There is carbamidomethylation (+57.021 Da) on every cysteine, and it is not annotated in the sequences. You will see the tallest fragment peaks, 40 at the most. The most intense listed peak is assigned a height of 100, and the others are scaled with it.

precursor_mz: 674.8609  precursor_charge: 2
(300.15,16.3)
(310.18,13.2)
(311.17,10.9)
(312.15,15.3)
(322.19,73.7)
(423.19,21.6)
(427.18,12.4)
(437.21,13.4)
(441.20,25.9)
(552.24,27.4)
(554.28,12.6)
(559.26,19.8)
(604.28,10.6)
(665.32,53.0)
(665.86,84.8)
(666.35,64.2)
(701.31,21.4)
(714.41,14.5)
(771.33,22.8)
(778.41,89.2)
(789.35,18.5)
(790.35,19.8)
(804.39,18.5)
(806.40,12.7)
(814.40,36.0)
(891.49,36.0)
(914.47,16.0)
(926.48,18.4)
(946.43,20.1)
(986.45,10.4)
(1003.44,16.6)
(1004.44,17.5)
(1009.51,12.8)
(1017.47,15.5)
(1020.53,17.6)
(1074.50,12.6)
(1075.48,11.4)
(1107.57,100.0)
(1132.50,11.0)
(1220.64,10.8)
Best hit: QLSEILLDDFR [99%]
Modified residues: none
Calculated monoisotopic mass: 1347.7034 Da
Cleavages seen: 9 of 10
From protein: Aminotransferase (MXAN_3386, Q1D6Z0)
Protein positions: 345-355
Protein's organism: Myxococcus xanthus
Precursor neutral mass: 1347.707 Da
Matched peaks: 322.19 = y2 +FR, 437.21 = y3 +D, 552.24 = y4 +D, 665.32 = y5 +L, 778.41 = y6 +L, 891.49 = y7 +I, 1020.53 = y8 +E, 1107.57 = y9 +S, 554.28 = y9^2, 1220.64 = y10 +L, 311.17 = b3-H2O, 312.15 = b3-NH3, 441.20 = b4-NH3, 1009.51 = b9-H2O, 665.86 = parent-H2O^2, 666.35 = parent-NH3^2

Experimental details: This sample is of Myxococcus xanthus DK 1622 origin. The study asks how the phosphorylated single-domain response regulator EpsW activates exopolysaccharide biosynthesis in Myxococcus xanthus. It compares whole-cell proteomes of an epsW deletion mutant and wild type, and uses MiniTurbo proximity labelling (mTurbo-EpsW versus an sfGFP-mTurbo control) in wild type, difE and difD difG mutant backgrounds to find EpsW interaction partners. Sample details: strain: DK1622 background; material: cells. Proteins were digested with trypsin. The mass spectrometer used was Orbitrap Exploris 480, with HCD as the fragmentation method.